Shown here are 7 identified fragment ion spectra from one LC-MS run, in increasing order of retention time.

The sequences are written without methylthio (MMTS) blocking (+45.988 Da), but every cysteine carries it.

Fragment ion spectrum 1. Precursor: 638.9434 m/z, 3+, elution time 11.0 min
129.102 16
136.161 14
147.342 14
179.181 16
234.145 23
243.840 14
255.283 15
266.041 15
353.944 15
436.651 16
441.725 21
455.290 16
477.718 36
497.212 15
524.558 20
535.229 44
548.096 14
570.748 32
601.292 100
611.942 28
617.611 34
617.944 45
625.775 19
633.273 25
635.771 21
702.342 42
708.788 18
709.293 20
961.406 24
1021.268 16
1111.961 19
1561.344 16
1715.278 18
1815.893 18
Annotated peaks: 234.145: y2, 961.406: y8, 601.292: b5, 702.342: b6, 477.718: b8++, 535.229: b9++, 570.748: b10++, 708.788: b12++, 129.102: y1-H2O, 617.611: precursor-CH4SO+++, 633.273: precursor-NH3+++, 617.944: precursor-CH4SO+++ iso1, 709.293: b12++ iso1
What it could be:
  RVTEDTHDDAEM[Oxidation]HQSK - 0.90
Calculated monoisotopic mass: 1913.8174 Da

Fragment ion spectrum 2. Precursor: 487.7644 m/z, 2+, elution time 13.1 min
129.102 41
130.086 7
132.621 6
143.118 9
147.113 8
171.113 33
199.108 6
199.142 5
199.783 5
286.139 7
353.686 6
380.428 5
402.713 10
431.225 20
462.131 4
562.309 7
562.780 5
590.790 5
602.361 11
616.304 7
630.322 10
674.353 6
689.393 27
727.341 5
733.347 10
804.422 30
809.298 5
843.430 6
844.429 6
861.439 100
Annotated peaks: 147.113: y1, 602.361: y5, 689.393: y6, 804.422: y7, 402.713: y7++, 861.439: y8, 431.225: y8++, 171.113: b2, 286.139: b3, 630.322: b6, 129.102: y1-H2O, 130.086: y1-NH3, 843.430: y8-H2O, 143.118: a2, 199.108: int. PT
What it could be:
  LGDSTRPTK - 0.99
Calculated monoisotopic mass: 973.5193 Da

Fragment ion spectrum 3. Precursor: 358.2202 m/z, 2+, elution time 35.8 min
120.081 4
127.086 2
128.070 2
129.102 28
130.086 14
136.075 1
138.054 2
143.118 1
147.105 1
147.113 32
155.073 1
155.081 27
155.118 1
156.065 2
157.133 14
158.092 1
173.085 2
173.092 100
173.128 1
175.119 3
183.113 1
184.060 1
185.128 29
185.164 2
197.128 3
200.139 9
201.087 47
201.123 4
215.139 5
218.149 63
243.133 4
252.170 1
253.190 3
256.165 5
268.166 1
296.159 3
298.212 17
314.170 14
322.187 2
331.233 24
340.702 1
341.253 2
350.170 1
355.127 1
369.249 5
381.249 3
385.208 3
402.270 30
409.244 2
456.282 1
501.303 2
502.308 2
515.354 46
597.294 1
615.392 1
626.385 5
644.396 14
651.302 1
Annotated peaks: 147.113: y1, 218.149: y2, 331.233: y3, 402.270: y4, 515.354: y5, 644.396: y6, 201.087: b2, 314.170: b3, 385.208: b4, 129.102: y1-H2O, 130.086: y1-NH3, 200.139: y2-H2O, 201.123: y2-NH3, 626.385: y6-H2O, 296.159: b3-H2O, 173.092: a2, 157.133: int. LA-CO, 185.128: int. LA, 215.139: int. EL-CO, 243.133: int. EL, 256.165: int. AIA, 298.212: int. LAI, 369.249: int. LAIA
What it could be:
  AELAIAK - 0.99
Calculated monoisotopic mass: 714.4276 Da

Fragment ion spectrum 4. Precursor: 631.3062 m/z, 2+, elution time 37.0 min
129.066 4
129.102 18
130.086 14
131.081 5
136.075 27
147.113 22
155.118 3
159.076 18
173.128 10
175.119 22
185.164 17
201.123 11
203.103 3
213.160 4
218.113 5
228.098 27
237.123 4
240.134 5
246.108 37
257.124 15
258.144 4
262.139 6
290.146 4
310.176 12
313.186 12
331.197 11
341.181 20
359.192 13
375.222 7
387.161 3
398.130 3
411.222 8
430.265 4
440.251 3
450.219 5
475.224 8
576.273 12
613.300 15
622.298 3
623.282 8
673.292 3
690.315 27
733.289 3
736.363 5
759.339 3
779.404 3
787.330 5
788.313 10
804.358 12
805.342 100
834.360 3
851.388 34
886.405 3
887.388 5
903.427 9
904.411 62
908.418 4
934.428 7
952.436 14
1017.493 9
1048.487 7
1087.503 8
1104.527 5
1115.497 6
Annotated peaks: 147.113: y1, 310.176: y2, 411.222: y3, 623.282: b5, 736.363: b6, 851.388: b7, 952.436: b8, 1115.497: b9, 129.102: y1-H2O, 130.086: y1-NH3, 834.360: b7-NH3, 934.428: b8-H2O, 1087.503: a9, 622.298: precursor-H2O++, 136.075: imm. Y
What it could be:
  RYESSLDTYK - 0.99
Calculated monoisotopic mass: 1260.5986 Da

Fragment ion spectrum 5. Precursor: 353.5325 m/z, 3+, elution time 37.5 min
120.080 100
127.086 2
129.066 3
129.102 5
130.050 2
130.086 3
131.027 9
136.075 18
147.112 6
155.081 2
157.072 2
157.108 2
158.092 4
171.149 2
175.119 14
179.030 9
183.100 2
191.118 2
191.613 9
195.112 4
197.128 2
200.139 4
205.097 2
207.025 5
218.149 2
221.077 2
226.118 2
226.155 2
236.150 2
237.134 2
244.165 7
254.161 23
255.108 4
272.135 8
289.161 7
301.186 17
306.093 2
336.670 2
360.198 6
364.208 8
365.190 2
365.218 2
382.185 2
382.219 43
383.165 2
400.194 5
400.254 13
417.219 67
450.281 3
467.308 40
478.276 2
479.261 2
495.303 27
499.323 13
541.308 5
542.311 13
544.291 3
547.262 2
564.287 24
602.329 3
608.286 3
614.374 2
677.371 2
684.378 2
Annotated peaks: 175.119: y1, 289.161: y2, 360.198: y3, 417.219: y4, 564.287: y5, 677.371: y6, 254.161: b2, 382.219: b3, 191.613: b3++, 495.303: b4, 157.108: y1-H2O, 158.092: y1-NH3, 272.135: y2-NH3, 400.194: y4-NH3, 547.262: y5-NH3, 236.150: b2-H2O, 237.134: b2-NH3, 364.208: b3-H2O, 365.190: b3-NH3, 183.100: b3-NH3++, 478.276: b4-NH3, 467.308: a4, 129.066: int. GA, 205.097: int. FG, 226.118: int. PQ, 120.080: imm. F
What it could be:
  RPQLFGANR - 0.99
Calculated monoisotopic mass: 1057.5781 Da

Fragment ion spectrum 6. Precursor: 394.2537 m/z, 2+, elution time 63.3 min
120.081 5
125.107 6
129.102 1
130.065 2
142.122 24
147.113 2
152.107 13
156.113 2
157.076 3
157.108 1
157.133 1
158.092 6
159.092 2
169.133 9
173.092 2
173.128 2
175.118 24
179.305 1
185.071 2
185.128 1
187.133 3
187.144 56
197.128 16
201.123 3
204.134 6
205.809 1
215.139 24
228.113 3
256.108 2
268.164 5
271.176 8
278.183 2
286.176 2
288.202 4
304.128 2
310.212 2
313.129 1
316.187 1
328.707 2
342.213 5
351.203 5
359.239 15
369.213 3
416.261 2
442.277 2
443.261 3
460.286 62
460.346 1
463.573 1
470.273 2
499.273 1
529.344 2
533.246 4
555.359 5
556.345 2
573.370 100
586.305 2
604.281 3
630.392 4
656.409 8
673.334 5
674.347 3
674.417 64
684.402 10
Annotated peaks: 175.118: y1, 288.202: y2, 359.239: y3, 460.286: y4, 573.370: y5, 674.417: y6, 215.139: b2, 157.108: y1-H2O, 158.092: y1-NH3, 271.176: y2-NH3, 342.213: y3-NH3, 442.277: y4-H2O, 443.261: y4-NH3, 555.359: y5-H2O, 556.345: y5-NH3, 278.183: y5-H2O++, 656.409: y6-H2O, 328.707: y6-H2O++, 197.128: b2-H2O, 310.212: b3-H2O, 187.144: a2, 157.133: int. AL-CO, 173.092: int. TA, 185.128: int. AL, 268.164: int. LTA-H2O, 286.176: int. LTA, 316.187: int. TLT
What it could be:
  LTLTALR - 0.95
Calculated monoisotopic mass: 786.4963 Da

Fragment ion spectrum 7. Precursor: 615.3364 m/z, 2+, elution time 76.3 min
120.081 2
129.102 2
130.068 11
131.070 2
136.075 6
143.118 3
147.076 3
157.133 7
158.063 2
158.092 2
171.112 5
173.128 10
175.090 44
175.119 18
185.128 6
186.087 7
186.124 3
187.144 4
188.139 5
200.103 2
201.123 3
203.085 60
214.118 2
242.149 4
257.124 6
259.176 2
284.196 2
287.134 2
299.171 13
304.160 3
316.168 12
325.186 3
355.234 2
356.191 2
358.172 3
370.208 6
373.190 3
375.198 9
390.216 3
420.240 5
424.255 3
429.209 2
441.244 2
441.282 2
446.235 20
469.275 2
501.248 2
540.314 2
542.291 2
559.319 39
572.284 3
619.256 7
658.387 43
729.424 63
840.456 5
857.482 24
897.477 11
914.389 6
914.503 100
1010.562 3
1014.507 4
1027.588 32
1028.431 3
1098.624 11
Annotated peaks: 175.119: y1, 304.160: y2, 375.198: y3, 446.235: y4, 559.319: y5, 658.387: y6, 729.424: y7, 857.482: y8, 914.503: y9, 1027.588: y10, 1098.624: y11, 203.085: b2, 316.168: b3, 373.190: b4, 501.248: b5, 572.284: b6, 158.092: y1-NH3, 287.134: y2-NH3, 358.172: y3-NH3, 429.209: y4-NH3, 542.291: y5-NH3, 840.456: y8-NH3, 420.240: y8-H2O++, 897.477: y9-NH3, 1010.562: y10-NH3, 175.090: a2, 143.118: int. LG-CO, 157.133: int. AL-CO, 171.112: int. LG, 185.128: int. AL, 186.087: int. GQ, 200.103: int. QA, 242.149: int. ALG, 257.124: int. GQA, 284.196: int. AVL, 299.171: int. LGQ, 355.234: int. AVLA, 356.191: int. GQAV, 370.208: int. ALGQ
What it could be:
  MALGQAVLAAER - 0.99
Calculated monoisotopic mass: 1228.6598 Da

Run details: Organism: Marchantia polymorpha. Protease used: trypsin. The instrument was Orbitrap Exploris 480, and the fragmentation method was HCD.